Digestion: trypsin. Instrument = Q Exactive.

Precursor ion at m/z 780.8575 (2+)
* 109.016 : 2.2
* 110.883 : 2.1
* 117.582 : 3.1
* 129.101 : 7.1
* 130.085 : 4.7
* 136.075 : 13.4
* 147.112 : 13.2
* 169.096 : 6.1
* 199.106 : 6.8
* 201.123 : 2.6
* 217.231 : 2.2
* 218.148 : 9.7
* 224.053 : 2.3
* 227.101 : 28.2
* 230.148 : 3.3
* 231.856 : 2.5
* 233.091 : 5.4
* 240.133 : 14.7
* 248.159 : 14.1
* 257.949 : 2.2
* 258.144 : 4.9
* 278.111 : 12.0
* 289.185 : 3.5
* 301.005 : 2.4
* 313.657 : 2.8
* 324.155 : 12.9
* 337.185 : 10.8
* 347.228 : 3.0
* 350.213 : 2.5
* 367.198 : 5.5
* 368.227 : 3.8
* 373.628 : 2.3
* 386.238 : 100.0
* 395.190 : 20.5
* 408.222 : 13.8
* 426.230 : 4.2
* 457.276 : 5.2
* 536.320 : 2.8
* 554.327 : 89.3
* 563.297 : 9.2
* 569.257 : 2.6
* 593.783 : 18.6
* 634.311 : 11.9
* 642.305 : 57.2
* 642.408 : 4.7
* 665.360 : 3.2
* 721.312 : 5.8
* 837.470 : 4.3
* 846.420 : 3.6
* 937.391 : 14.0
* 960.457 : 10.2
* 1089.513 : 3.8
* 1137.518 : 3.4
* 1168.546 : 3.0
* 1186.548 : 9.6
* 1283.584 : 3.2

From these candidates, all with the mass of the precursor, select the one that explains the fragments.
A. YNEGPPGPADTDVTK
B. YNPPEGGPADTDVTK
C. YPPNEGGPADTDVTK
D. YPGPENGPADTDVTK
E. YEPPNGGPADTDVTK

Option B, YNPPEGGPADTDVTK. Matched ions (b and y): 7 for A, 11 for B, 7 for C, 5 for D and 6 for E.

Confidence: secure
Fragment matches: 642.31 y13++ | 593.78 y12++ | 248.16 y2+ | 136.08 immonium Y | 147.11 y1+ | 324.16 internal PPE | 278.11 b2+ | 960.46 y10+ | 1186.55 y12+ | 563.30 y5+ | 129.10 y1-H2O+ | 130.09 y1-NH3+ | 1089.51 y11+ | 846.42 y8+ | 230.15 y2-H2O+ | 1283.58 y13+ | 347.23 y3+ | 1168.55 y12-H2O+